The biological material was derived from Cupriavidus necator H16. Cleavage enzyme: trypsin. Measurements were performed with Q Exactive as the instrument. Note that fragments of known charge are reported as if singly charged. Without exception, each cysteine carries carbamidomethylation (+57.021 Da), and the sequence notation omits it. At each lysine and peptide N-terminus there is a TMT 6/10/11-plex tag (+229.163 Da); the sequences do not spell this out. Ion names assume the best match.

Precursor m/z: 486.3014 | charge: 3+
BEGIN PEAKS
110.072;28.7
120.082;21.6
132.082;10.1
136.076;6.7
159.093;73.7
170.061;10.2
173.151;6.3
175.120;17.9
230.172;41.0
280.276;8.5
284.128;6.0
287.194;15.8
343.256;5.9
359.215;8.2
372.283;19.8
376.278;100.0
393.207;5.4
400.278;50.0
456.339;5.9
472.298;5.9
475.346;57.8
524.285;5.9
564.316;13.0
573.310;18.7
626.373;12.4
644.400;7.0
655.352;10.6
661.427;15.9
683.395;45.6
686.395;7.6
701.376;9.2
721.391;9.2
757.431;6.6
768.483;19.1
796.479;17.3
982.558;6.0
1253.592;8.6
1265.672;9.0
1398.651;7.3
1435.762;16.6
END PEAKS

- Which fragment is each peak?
  376.278 -> y1 +K, 475.346 -> y2 +V, 661.427 -> y3 +W, 287.194 -> b1 +G, 400.278 -> b2 +I, 626.373 -> b4 +PE, 683.395 -> b5 +G, 796.479 -> b6 +L, 982.558 -> b7 +W, 644.400 -> y3-NH3, 372.283 -> a2, 768.483 -> a6, 159.093 -> imm. W, 230.172 -> tag ion

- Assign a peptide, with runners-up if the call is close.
  GIPEGLWVK [0.99]

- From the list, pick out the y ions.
  y1, y2 and y3.

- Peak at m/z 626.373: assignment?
  m/z 626.373 is b4: the first 4 residues (GIPE), charge 1+.